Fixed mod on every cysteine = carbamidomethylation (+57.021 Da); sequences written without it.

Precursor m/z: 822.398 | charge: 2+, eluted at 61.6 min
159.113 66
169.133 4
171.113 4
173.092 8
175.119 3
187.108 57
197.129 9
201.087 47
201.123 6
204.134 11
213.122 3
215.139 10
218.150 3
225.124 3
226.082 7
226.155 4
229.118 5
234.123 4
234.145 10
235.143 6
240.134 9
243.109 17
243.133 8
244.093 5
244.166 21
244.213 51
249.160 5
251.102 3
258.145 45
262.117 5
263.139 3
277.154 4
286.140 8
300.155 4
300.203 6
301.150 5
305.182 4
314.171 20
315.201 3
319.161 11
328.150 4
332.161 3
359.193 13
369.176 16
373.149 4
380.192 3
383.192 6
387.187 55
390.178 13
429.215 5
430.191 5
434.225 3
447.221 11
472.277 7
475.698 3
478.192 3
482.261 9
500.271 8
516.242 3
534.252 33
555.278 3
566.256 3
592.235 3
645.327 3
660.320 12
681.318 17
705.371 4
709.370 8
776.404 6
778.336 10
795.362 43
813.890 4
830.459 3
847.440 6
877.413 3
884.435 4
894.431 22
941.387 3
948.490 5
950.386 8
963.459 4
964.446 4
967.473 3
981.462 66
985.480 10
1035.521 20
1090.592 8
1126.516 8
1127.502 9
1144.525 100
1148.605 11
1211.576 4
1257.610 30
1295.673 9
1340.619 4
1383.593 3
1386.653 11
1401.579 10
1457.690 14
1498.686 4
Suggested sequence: SVAEIYSVNFSQDGK - high
PTMs: none | Calculated monoisotopic mass: 1642.7839 Da | Intensity explained: 69% | Backbone bonds with an ion: 12 of 14 | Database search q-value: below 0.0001
Ions assigned: [(159.113, "a2"), (171.113, "internal VA"), (173.092, "internal AE-CO"), (187.108, "b2"), (201.087, "internal AE"), (204.134, "y2"), (215.139, "internal EI-CO"), (225.124, "internal EI-H2O"), (234.123, "internal NF-CO"), (240.134, "b3-H2O"), (243.133, "internal EI"), (244.093, "internal QD"), (249.160, "internal IY-CO"), (251.102, "internal YS"), (258.145, "b3"), (262.117, "internal NF"), (277.154, "internal IY"), (300.155, "internal VAE"), (301.150, "y3-H2O"), (314.171, "internal AEI"), (319.161, "y3"), (359.193, "a4"), (369.176, "b4-H2O"), (387.187, "b4"), (430.191, "y4-NH3"), (447.221, "y4"), (472.277, "a5"), (478.192, "internal FSQD"), (482.261, "b5-H2O"), (500.271, "b5"), (516.242, "y5-H2O"), (534.252, "y5"), (645.327, "b6-H2O"), (681.318, "y6"), (778.336, "y7-NH3"), (795.362, "y7"), (813.890, "precursor-NH3++"), (877.413, "y8-NH3"), (894.431, "y8"), (981.462, "y9"), (1126.516, "y10-H2O"), (1127.502, "y10-NH3"), (1144.525, "y10"), (1257.610, "y11"), (1386.653, "y12"), (1457.690, "y13")]

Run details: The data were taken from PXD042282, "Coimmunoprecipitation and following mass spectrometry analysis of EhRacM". Species sampled: Entamoeba histolytica HM-1:IMSS. Sample conditions: strain: HM-1:IMSS; material: trophozoites; genotype: empty vector (pEhEx-HA mock); treatment: DSP crosslinking; medium: BIS medium; extract: anti-HA co-immunoprecipitation eluate. Peptides were produced with trypsin as the protease. What were the spectra measured on? Orbitrap Fusion Lumos.